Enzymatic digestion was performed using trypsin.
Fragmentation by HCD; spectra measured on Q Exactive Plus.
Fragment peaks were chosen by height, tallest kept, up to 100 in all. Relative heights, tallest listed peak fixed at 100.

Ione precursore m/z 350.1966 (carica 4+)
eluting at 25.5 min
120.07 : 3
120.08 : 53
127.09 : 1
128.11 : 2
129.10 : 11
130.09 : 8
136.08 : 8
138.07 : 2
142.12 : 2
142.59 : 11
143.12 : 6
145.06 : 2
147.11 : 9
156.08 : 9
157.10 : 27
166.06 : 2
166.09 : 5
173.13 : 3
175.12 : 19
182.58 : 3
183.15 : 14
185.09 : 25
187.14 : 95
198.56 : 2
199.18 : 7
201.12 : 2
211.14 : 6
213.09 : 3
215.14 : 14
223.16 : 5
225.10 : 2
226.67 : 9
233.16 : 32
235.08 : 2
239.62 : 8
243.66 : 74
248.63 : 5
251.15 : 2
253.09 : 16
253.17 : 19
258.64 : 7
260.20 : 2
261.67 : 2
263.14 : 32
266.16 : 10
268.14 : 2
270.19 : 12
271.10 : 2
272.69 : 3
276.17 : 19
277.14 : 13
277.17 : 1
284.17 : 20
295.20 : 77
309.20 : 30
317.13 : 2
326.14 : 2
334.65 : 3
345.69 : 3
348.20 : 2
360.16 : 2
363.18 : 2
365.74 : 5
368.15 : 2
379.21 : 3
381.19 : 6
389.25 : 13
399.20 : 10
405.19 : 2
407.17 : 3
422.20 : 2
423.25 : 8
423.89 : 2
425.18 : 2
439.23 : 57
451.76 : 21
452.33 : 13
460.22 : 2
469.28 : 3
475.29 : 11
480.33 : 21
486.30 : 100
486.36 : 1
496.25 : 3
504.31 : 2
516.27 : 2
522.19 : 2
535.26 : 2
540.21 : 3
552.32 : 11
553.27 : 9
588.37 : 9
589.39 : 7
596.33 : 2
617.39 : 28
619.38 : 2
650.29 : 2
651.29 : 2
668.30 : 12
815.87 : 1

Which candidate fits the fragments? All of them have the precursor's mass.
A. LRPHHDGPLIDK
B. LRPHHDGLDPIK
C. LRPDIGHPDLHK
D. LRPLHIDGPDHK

Answer: D

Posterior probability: 0.99
Fragment ions:
147.11 → y1
284.17 → y2
142.59 → y2++
399.20 → y3
496.25 → y4
248.63 → y4++
166.09 → y4+++
553.27 → y5
277.14 → y5++
668.30 → y6
334.65 → y6++
516.27 → y9++
258.64 → y9++++
270.19 → b2
480.33 → b4
617.39 → b5
309.20 → b5++
365.74 → b6++
423.25 → b7++
451.76 → b8++
129.10 → y1-H2O
130.09 → y1-NH3
266.16 → y2-H2O
381.19 → y3-H2O
239.62 → y4-H2O++
535.26 → y5-H2O
268.14 → y5-H2O++
650.29 → y6-H2O
326.14 → y6-NH3++
253.17 → b2-NH3
127.09 → b2-NH3++
175.12 → b3-H2O++
452.33 → a4
589.39 → a5
345.69 → prec-H2O++++
348.20 → PLH internal
407.17 → GPDH internal
504.31 → RPLH internal